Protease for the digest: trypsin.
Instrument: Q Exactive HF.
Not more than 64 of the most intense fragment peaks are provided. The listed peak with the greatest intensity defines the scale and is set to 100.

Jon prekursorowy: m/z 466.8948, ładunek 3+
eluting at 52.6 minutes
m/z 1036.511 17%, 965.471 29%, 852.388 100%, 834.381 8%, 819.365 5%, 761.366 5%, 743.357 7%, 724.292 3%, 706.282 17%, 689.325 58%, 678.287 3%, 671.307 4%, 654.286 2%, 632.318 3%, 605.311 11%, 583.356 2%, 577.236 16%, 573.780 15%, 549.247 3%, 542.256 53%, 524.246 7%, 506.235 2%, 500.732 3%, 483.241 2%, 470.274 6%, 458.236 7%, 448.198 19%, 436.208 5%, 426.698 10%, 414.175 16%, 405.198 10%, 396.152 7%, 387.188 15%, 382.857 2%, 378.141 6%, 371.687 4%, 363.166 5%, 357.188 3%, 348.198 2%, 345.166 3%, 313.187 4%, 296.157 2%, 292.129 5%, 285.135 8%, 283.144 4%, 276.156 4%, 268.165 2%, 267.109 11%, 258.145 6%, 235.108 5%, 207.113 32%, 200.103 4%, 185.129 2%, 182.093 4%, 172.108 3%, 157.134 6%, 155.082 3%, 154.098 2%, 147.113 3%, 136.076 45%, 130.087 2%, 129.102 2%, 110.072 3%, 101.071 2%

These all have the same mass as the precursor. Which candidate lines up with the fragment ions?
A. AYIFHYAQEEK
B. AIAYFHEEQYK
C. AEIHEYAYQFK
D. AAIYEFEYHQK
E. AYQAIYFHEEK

Final answer: E, AYQAIYFHEEK. Matched b and y ions: 6 for A, 2 for B, 1 for C, 1 for D and 13 for E.

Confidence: 0.99
Peak identities: y1 = 147.113, y2 = 276.156, y3 = 405.198, y4 = 542.256, y5 = 689.325, y5^2+ = 345.166, y6 = 852.388, y6^2+ = 426.698, y7 = 965.471, y7^2+ = 483.241, y8 = 1036.511, b2 = 235.108, b3 = 363.166, y1-H2O = 129.102, y1-NH3 = 130.087, y2-H2O = 258.145, y3-H2O = 387.188, y4-H2O = 524.246, y6-H2O = 834.381, y9-H2O^2+ = 573.780, a2 = 207.113, int AI-CO = 157.134, int QA-CO = 172.108, int AI = 185.129, int QA = 200.103, int HE = 267.109, int FH = 285.135, int YQ = 292.129, int QAI = 313.187, int HEE-H2O = 378.141, int HEE = 396.152, int FHE = 414.175, int YFH = 448.198, Imm-Q = 101.071, Imm-H = 110.072, Imm-Y = 136.076